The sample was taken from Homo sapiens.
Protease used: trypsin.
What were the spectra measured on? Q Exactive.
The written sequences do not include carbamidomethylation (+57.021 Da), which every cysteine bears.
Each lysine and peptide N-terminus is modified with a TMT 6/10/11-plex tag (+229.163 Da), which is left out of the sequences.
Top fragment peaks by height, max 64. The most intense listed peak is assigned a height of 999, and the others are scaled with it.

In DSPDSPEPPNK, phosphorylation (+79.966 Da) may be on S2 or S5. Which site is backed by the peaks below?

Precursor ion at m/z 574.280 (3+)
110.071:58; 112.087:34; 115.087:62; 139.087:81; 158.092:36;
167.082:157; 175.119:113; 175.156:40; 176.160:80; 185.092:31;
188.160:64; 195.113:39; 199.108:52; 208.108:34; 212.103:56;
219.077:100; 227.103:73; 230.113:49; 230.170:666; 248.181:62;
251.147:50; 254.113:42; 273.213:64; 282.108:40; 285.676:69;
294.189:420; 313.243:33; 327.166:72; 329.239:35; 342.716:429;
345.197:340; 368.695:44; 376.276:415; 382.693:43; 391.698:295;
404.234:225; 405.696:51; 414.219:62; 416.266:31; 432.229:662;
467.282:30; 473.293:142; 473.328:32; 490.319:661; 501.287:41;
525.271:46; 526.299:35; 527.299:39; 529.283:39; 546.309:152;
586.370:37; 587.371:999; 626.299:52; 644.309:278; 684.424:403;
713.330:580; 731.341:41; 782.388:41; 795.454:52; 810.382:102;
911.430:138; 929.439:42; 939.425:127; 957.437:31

When tested against b2 at 432.229, b3 at 529.283 and b4 at 644.309, the placement at S5 holds and the placement at S2 does not. The site is S5: DSPDS[+79.9663]PEPPNK.

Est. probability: 0.99
Peak labels: 167.082 = int. SP-H2O, 185.092 = int. SP, 195.113 = int. PP, 199.108 = int. PE-CO, 212.103 = int. PN, 227.103 = int. PE, 230.170 = tag ion, 285.676 = y3-NH3^2, 294.189 = y3^2, 342.716 = y4^2, 345.197 = b1, 376.276 = y1, 404.234 = a2, 414.219 = b2-H2O, 432.229 = b2, 473.293 = y2-NH3, 490.319 = y2, 501.287 = a3, 529.283 = b3, 587.371 = y3, 626.299 = b4-H2O, 644.309 = b4, 684.424 = y4, 713.330 = b5-H3PO4, 795.454 = y5-H2O, 810.382 = b6-H3PO4, 939.425 = b7-H3PO4